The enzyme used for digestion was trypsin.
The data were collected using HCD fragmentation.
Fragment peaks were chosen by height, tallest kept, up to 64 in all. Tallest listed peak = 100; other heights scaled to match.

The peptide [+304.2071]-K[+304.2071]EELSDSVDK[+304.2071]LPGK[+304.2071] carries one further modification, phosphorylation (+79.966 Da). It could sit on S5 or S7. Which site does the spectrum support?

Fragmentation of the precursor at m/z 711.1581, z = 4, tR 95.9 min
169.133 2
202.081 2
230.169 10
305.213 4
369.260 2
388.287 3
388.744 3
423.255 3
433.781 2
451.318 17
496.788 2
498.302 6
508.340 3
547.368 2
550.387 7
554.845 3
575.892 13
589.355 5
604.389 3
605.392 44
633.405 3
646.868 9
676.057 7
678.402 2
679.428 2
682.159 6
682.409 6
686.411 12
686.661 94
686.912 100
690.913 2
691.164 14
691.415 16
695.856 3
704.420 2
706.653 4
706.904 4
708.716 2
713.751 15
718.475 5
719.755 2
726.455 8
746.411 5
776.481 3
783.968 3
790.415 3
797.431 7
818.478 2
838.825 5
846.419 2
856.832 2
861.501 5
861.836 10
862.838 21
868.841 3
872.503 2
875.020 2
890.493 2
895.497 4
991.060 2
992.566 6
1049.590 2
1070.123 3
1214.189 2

The residue carrying it is S5: [+304.2071]-K[+304.2071]EELS[+79.9663]DSVDK[+304.2071]LPGK[+304.2071]. The ions b6++ at 695.856, y8++ at 726.455 and y9++ at 783.968 fit S5 and not S7.

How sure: very high
Peak identities: precursor-H3PO4++++ 13C at 686.912; precursor-H3PO4++++ at 686.661; y3+ at 605.392; y1+ at 451.318; y5++ at 575.892; b6-H3PO4++ at 646.868; y8++ at 726.455; b9-H3PO4++ at 797.431; b3++ at 498.302; b11+++ at 746.411; y4+ at 718.475; b5-H3PO4++ at 589.355; precursor-NH3++++ at 706.904; intact tag at 305.213; precursor-H2O++++ at 706.653; b4++ at 554.845; b6++ at 695.856; y6++ at 633.405; y9++ at 783.968; y2+ at 508.340; b11-H3PO4++ at 1070.123; b2++ at 433.781; b1++ at 369.260; b10+++ at 708.716; b9++ at 846.419; y10-H3PO4++ at 818.478; y11-H3PO4++ at 875.020